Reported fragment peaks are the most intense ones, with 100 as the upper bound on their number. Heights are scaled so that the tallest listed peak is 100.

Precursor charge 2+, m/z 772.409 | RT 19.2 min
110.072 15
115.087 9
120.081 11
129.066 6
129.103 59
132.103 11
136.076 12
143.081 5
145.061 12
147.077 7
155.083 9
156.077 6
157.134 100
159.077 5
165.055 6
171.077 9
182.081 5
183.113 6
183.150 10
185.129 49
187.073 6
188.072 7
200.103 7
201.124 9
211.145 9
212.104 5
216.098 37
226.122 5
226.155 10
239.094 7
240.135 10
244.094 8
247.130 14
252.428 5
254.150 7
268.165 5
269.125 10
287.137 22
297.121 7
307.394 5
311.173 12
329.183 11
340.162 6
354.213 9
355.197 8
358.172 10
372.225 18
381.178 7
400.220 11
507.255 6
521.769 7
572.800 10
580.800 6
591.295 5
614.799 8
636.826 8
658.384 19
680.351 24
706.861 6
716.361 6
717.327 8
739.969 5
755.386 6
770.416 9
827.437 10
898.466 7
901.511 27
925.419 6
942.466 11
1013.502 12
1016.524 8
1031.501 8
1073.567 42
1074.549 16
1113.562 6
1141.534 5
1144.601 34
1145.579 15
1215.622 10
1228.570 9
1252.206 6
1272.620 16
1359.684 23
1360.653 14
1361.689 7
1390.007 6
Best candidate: ALSGAAGDKDRLAADL
ID confidence: 99%
Other possibilities: none
PTMs: none
Share of listed intensity explained: 54%
Bonds covered: 11 of 15
Observed mass: 1542.803 Da
Specificity: one end was not made by the enzyme
Order taken from the database: A1-L2, K9-D10, L12-A14
Annotation: 115.087 [int. AA-CO] | 129.066 [int. GA] | 132.103 [y1] | 143.081 [int. AA] | 145.061 [int. SG] | 157.134 [a2] | 159.077 [int. AD-CO] | 183.113 [int. LS-H2O] | 185.129 [b2] | 187.073 [int. AD] | 200.103 [int. GAA] | 201.124 [int. LS] | 216.098 [int. SGA] | 244.094 [int. AGD] | 247.130 [y2] | 254.150 [b3-H2O] | 287.137 [int. SGAA] | 311.173 [b4-H2O] | 329.183 [b4] | 372.225 [a5] | 400.220 [b5] | 521.769 [b11 2+] | 572.800 [y11 2+] | 636.826 [y13 2+] | 658.384 [y6] | 680.351 [y14 2+] | 706.861 [b15 2+] | 901.511 [y8] | 1016.524 [y9] | 1073.567 [y10] | 1144.601 [y11] | 1215.622 [y12] | 1359.684 [y14]

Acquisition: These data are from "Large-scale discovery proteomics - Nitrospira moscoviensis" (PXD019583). The sample analysed here came from Nitrospira moscoviensis. Sample details: strain: M-1; genome: NZ_CP011801.1; material: cells; medium: NOB mineral salts medium with nitrite; setting: membrane bioreactor, steady state; extract: membrane protein fraction (DDM solubilised). Digestion: chymotrypsin. Acquisition instrument: Q Exactive.